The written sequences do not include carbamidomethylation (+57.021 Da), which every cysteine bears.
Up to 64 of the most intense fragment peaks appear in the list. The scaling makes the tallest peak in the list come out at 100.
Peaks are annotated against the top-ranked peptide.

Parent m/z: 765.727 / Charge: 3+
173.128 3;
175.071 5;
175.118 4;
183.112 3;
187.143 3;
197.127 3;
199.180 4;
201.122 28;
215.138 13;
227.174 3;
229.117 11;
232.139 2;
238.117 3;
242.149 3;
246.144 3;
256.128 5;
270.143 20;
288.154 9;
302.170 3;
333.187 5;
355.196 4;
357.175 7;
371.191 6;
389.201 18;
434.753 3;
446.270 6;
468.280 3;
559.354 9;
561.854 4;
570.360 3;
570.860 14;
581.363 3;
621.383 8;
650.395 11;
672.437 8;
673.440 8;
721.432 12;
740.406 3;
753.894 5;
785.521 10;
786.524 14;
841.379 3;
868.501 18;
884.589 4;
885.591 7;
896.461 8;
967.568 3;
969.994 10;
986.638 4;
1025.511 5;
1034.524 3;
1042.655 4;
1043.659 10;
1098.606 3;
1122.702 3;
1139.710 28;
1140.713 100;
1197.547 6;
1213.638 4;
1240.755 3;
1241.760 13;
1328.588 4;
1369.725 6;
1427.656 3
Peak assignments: a(2) at 201.122, b(2) at 229.117, b(3) at 357.175, y(7)^2 at 434.753, y(5) at 650.395, y(6) at 721.432, y(13)^2 at 753.894, y(7) at 868.501, y(16)^2 at 896.461, y(8) at 967.568, y(17)^2 at 969.994, y(18)-17^2 at 1025.511, y(9) at 1098.606, b(11) at 1197.547, y(10) at 1213.638, b(12) at 1328.588, y(12) at 1369.725, b(13) at 1427.656
Plausible peptides:
1. DLQFGVEHGVDMVFASFIRK, confident
Mods: none | Elemental formula: C105H159N27O29S | Theoretical neutral mass: 2294.1518 Da | Explained intensity: 27% | Bonds covered: 11 of 19 | Residues the ladder does not order: D1-L2, G5-E7, G9-V10, S16-K20

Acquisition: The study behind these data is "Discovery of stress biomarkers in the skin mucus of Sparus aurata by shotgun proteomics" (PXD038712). Sample organism: Sparus aurata. Sample conditions: material: skin mucus; treatment: hypoxia. Protease for the digest: trypsin. Recorded on Q Exactive.